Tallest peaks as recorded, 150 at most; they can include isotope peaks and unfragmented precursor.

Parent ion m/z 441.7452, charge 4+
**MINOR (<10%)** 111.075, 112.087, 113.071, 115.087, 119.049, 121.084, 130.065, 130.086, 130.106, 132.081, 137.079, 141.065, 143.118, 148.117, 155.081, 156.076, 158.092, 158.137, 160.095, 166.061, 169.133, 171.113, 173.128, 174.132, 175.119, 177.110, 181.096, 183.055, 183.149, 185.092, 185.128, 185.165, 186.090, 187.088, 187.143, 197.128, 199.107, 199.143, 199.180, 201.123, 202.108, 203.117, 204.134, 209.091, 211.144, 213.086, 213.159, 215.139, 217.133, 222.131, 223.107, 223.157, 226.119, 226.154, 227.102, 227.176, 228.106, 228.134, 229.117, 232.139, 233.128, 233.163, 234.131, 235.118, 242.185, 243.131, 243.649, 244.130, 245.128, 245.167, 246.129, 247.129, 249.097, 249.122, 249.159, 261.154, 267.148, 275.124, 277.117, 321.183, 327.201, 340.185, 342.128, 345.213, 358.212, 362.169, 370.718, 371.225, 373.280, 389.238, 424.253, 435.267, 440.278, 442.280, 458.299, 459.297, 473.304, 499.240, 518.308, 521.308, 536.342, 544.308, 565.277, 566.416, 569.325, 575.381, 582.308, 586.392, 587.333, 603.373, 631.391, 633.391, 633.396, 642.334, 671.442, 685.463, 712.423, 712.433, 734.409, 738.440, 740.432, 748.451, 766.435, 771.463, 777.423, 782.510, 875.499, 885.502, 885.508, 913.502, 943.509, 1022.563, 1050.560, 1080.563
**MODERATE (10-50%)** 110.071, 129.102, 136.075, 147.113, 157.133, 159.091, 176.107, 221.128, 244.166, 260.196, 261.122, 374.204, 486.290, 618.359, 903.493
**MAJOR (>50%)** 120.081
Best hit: HHLRPVYFLDPEIK
Certainty: good
Alternative assignments: HHLRPVYFIDPEIK - speculative
Leucine and isoleucine cannot be told apart here.
Modifications: none
Molecular formula: C84H126N22O20
Theoretical neutral mass: 1762.9519 Da
Error: -0.1 ppm
Explained intensity: 43%
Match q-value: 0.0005
Precursor neutral mass: 1762.952 Da
Residues the ladder does not order: L3-R4, L9-D10
Labelled peaks for the leading candidate: Imm-H = 110.071, Imm-H isotope = 111.075, Imm-R-NH3 = 112.087, Imm-F = 120.081, Imm-F isotope = 121.084, y1-H2O = 129.102, y1-NH3 = 130.086, y1-H2O isotope = 130.106, Imm-Y = 136.075, Imm-Y isotope = 137.079, y1 = 147.113, y1 isotope = 148.117, y2-H2O = 242.185, y4++ = 243.649, a2 = 247.129, y2 = 260.196, b2 = 275.124, b5++ = 321.183, internal PEI = 340.185, internal DPE = 342.128, b6++ = 370.718, y3-H2O = 371.225, y3 = 389.238, y4 = 486.290, b4 = 544.308, a6 = 712.433, b6 = 740.432, a7 = 875.499, b7 = 903.493, a8 = 1022.563, b8 = 1050.560

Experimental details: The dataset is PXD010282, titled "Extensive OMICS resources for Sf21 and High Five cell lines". The study's record names Spodoptera frugiperda and Trichoplusia ni. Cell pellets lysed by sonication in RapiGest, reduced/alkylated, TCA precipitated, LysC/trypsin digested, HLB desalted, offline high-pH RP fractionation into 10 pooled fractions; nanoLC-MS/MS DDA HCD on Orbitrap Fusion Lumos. Sample details: strain: Sf21; material: cells; extract: tryptic peptides, high pH reversed-phase prefractionated; method: MaxQuant Andromeda peak list, HCD FTMS. Enzymatic digestion was performed using trypsin. Fragment peaks have been charge-reduced to 1+ wherever their charge could be determined.